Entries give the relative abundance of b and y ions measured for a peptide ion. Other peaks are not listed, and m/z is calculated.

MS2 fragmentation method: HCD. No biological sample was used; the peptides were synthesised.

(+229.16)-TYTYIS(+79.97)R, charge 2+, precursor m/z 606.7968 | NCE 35
-----
  175.119 39 y1
  331.218 48 b1
  494.281 29 b2
  595.329 100 b3
  758.392 94 b4
  871.476 13 b5
-----

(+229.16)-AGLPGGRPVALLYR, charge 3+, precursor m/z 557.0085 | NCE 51
-----
  175.119 71 y1
  301.207 31 b1
  338.182 11 y2
  358.229 100 b2
  419.758 9 b7(2+)
  451.266 8 y3
  468.285 3 b8(2+)
  471.313 76 b3
  517.819 6 b9(2+)
  553.338 8 b10(2+)
  564.350 8 y4
  568.366 2 b4
  599.856 1 y11(2+)
  609.880 1 b11(2+)
  625.387 6 b5
  635.388 20 y5
  682.409 5 b6
  734.456 7 y6
  831.509 17 y7
  1034.631 3 b9
-----

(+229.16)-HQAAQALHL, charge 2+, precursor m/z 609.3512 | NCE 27
-----
  269.161 82 y2
  367.229 6 b1
  382.245 8 y3
  383.214 9 b5(2+)
  418.732 43 b6(2+)
  453.282 3 y4
  475.274 15 b7(2+)
  495.288 3 b2
  543.804 100 b8(2+)
  566.325 6 b3
  637.362 6 b4
  765.421 8 b5
  836.458 22 b6
  949.542 85 b7
-----

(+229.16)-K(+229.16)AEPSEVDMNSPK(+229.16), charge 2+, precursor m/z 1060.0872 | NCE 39
-----
  376.276 29 y1
  473.328 100 y2
  550.821 11 b6(2+)
  560.361 23 y3
  587.428 53 b1
  657.869 26 b8(2+)
  658.465 23 b2
  674.403 10 y4
  787.508 60 b3
  805.444 29 y5
  920.471 11 y6
  1100.635 16 b6
  1199.704 7 b7
  1314.731 23 b8
  1559.814 8 b10
-----